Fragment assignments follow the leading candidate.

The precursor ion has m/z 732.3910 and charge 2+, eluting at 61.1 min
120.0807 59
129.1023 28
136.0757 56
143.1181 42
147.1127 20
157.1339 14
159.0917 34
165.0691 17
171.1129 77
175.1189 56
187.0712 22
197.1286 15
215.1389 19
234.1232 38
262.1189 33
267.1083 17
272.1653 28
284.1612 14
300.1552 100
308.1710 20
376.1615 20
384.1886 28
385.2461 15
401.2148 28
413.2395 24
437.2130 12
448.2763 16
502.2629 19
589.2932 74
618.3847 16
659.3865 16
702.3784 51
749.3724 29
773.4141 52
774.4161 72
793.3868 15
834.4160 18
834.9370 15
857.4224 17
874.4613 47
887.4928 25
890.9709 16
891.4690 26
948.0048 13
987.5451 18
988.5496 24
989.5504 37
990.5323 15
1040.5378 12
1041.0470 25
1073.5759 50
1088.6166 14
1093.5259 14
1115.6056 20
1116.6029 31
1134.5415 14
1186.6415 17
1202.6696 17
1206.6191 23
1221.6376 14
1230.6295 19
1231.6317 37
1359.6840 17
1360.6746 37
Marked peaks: 120.0807 (Imm-F); 234.1232 (a_2); 989.5504 (y_9); 262.1189 (b_2); 129.1023 (y_1-18); 147.1127 (y_1); 376.1615 (b_3); 1202.6696 (y_11); 448.2763 (y_4); 618.3847 (y_6); 1088.6166 (y_10)
Candidate peptides: {"NFNVEEIGISTLK": 0.90}
PTMs: none | Elemental formula: C65H106N16O22 | Monoisotopic mass: 1462.7668 Da | Precursor mass error: +0.5 ppm | Bond coverage: 6 of 12 | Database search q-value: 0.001 | Stretches of unproven order: N1-F2, E5-I7, G8-I9, S10-L12
Likely also present: IGEILGLHEDQLTALSTPER (3+, m/z 731.39): 171.1129 (b_2); 175.1189 (y_1); 300.1552 (b_3); 401.2148 (y_3); 413.2395 (b_4); 502.2629 (y_4); 589.2932 (y_5); 702.3784 (y_6); 773.4141 (y_7); 874.4613 (y_8); 987.5451 (y_9); 1115.6056 (y_10); 1230.6295 (y_11)

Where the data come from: Experimental condition: organism: Metallosphaera javensis and Candidatus Micrarchaeota ARM-1; material: whole cells; treatment: co-culture with symbiont ARM-1. Digestion enzyme: trypsin. Instrument and fragmentation method: Orbitrap Exploris 480, HCD.